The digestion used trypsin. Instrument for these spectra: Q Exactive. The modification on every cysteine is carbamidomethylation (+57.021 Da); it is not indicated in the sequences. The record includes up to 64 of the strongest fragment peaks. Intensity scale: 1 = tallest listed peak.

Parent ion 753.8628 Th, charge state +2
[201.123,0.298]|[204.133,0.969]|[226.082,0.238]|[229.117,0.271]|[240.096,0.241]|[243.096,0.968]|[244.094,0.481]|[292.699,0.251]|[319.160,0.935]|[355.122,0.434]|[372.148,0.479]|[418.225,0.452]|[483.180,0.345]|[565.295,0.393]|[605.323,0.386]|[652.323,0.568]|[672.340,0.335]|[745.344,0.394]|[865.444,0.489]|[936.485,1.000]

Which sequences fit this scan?
QDQQAANVSFVDGK
Est. probability: 0.99

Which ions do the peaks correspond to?
y9 = 936.49, y2 = 204.13, y3 = 319.16, y6 = 652.32, y8 = 865.44, b2 = 244.09, b3 = 372.15, y4 = 418.23, b3-NH3 = 355.12, prec-NH3++ = 745.34, y5 = 565.30, b4-NH3 = 483.18, b2-H2O = 226.08

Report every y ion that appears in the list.
y2, y3, y4, y5, y6, y8 and y9.